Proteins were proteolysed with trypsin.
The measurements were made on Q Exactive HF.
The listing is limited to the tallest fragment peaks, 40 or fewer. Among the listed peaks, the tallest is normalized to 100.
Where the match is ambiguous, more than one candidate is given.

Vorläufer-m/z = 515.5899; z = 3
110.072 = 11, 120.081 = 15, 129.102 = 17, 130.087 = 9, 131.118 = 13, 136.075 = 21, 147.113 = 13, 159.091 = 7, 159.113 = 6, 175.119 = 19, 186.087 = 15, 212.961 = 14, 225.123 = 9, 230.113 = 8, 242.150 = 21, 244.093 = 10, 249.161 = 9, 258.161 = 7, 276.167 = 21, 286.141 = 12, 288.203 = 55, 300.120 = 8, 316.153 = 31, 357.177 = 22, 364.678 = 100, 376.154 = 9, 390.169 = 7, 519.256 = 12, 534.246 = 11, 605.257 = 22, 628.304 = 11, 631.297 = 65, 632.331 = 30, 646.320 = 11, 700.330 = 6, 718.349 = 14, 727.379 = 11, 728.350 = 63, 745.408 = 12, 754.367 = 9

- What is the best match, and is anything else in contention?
  TQVM(+15.99)ELVPPANC(+71.04)R
Probability correct: 99%

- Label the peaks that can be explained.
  {"175.12": "y(1)", "186.09": "int. AN", "230.11": "b(2)", "316.15": "y(5)²⁺", "364.68": "y(6)²⁺", "376.15": "int. VM(+15.99)E", "390.17": "int. M(+15.99)EL", "534.25": "y(4)", "605.26": "b(5)", "631.30": "y(5)", "700.33": "b(6)-H2O", "718.35": "b(6)", "728.35": "y(6)"}

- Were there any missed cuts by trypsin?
  It has none.

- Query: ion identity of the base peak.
  That's y(6)²⁺ at m/z 364.678, in other words the last 6 residues (PPANCR), charge 2+.

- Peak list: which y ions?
  y1, y4, y5 and y6.